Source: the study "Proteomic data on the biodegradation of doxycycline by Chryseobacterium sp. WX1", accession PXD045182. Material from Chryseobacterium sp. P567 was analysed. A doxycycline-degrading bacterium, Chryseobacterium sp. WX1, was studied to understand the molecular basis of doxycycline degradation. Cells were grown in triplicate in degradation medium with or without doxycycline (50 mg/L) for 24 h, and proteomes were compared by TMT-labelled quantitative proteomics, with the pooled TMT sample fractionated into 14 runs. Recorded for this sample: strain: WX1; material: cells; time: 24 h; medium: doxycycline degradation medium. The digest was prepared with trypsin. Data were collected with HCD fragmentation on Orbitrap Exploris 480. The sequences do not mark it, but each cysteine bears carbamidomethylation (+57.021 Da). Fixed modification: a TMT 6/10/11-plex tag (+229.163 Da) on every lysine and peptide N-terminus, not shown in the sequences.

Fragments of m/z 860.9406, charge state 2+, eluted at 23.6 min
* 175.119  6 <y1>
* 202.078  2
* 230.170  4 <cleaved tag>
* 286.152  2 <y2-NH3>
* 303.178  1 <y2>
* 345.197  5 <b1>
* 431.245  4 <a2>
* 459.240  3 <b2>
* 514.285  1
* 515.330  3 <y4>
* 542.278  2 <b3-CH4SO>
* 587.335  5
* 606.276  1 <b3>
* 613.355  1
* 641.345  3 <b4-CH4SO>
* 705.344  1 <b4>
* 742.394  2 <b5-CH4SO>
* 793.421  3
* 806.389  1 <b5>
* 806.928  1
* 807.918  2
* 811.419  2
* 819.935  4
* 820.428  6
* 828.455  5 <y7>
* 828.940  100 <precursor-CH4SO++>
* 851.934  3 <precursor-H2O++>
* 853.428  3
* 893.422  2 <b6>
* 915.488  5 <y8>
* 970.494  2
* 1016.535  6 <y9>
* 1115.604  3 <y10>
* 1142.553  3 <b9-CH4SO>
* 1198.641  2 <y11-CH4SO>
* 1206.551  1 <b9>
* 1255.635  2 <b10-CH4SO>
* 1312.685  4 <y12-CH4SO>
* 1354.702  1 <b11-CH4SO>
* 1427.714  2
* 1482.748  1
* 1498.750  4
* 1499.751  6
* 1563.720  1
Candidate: DNM(+15.99)VTSPSELVQR (secure, 99%)
Modified residues: oxidation on M3; Molecular formula: C68[13C]4H122N19[15N]O26S; Precursor error: +0.1 ppm; Matched intensity: 79%; Neutral mass: 1719.867 Da